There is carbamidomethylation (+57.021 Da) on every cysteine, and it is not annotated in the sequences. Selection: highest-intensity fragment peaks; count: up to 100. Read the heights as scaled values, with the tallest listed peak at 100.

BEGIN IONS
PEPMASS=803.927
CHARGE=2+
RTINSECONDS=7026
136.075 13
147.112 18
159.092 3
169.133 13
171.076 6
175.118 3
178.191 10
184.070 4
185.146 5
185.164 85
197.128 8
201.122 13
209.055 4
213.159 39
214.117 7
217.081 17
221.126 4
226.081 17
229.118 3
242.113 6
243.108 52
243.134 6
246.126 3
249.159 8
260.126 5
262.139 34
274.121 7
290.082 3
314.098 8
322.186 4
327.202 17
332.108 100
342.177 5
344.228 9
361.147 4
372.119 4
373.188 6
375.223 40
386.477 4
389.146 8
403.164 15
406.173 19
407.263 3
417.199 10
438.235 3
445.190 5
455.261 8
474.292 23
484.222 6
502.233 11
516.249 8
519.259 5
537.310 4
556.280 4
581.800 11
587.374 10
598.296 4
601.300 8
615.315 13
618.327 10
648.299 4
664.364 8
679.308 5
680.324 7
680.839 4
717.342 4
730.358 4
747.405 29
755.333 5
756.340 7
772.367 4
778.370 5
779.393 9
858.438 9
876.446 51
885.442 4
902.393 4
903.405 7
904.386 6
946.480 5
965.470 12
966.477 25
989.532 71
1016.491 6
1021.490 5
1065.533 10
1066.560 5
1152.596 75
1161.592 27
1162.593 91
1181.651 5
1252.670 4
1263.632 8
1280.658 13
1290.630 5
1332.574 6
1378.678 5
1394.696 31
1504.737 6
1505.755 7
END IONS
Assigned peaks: [(147.112, "y(1)"), (262.139, "y(2)"), (375.223, "y(3)"), (474.292, "y(4)"), (587.374, "y(5)"), (747.405, "y(6)"), (876.446, "y(7)"), (989.532, "y(8)"), (1152.596, "y(9)"), (1280.658, "y(10)"), (1394.696, "y(11)"), (213.159, "b(2)"), (327.202, "b(3)"), (455.261, "b(4)"), (618.327, "b(5)"), (858.438, "y(7)-H2O"), (1263.632, "y(10)-NH3"), (438.235, "b(4)-NH3"), (601.300, "b(5)-NH3"), (185.164, "a(2)"), (201.122, "int. LD-CO"), (214.117, "int. VN"), (229.118, "int. LD"), (243.108, "int. NQ"), (243.134, "int. LE"), (246.126, "int. CL-CO"), (274.121, "int. CL"), (290.082, "int. EC"), (342.177, "int. VNQ"), (373.188, "int. CLV"), (403.164, "int. LEC"), (406.173, "int. NQY"), (502.233, "int. ECLV"), (516.249, "int. LECL"), (519.259, "int. NQYL"), (136.075, "immonium Y")]
Match: LVNQYLECLVLDK
Assignment confidence: 99%
Elemental formula: C72H119N17O22S | Calculated monoisotopic mass: 1605.8436 Da | Intensity explained: 55% | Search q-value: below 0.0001 | Protein match: Retinal-specific phospholipid-transporting ATPase ABCA4 (ABCA4, P78363) | Species: Homo sapiens | Residues whose order the peaks leave open: L1-V2
Probable co-eluting peptide: TDDIPVWDQEFLK/2 at m/z 803.39, with b(2) 217.081, b(3) 332.108, y(3) 407.263, b(4) 445.190, y(5) 664.364, y(6) 779.393, y(7) 965.470, y(9) 1161.592, y(12) 1504.737

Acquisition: The sample originates from Homo sapiens. Sample details: material: retinal pigment epithelium, organelle-enriched fraction; clinical group: early AMD (Minnesota Grading System stage 2). The sample was digested using trypsin. What were the spectra measured on? Orbitrap Fusion Lumos.